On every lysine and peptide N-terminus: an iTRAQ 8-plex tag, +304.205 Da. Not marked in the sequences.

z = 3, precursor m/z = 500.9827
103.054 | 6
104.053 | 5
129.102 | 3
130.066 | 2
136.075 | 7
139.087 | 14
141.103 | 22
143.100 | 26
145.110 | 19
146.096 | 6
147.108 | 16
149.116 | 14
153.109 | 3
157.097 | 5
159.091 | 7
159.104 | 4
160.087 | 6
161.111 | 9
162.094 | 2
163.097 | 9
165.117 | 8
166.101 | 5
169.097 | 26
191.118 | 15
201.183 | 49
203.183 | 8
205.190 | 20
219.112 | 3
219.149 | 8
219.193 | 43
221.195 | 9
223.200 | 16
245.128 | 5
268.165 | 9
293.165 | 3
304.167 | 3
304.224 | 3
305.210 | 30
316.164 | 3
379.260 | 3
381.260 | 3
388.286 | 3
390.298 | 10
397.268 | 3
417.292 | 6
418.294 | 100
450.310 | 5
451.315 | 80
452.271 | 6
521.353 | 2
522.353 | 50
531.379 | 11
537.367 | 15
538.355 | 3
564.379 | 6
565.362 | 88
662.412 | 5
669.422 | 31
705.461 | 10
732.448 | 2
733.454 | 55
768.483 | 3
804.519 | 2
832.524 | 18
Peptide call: LFPAVFAK (99%)
Modified residues: only the fixed ones; Formula: C60[13C]14H117N15[15N]2O15; Error: -4.2 ppm; Intensity explained: 60%; From protein: Ryanodine receptor 2 (A0A3Q1EA25); Order not fixed by the main ion series: none
Matched peaks: internal-PA-CO 141.103, internal-PA 169.097, internal-FA-CO 191.118, internal-FA 219.112, internal-FP 245.128, internal-PAV 268.165, tag ion 305.210, internal-FPA 316.164, a1 390.298, b1 418.294, y1 451.315, y2 522.353, a2 537.367, b2 565.362, b3 662.412, y3 669.422, a4 705.461, b4 733.454, y4 768.483, a5 804.519, b5 832.524

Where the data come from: Sample source (organism): Acanthochromis polyacanthus. The study examines how elevated CO2 (short-term, long-term developmental and inter-generational exposure) affects the brain proteome of 5-week-old juvenile spiny damselfish whose parents were either behaviourally sensitive or tolerant to elevated CO2. Pools of three brains per treatment and parental phenotype were labelled with iTRAQ 8-plex, giving two experiments (two family lines) each mixing four CO2 treatments for two parental phenotypes. Conditions of this sample: material: whole brain; time: juvenile, 5 weeks old; extract: protein, tryptic peptides, SCX fractionated; mixed channels: control and elevated CO2 (short-term, long-term, inter-generational) for sensitive and tolerant parental phenotypes. Digestion was done with trypsin. Mass spectrometer used: Q Exactive HF.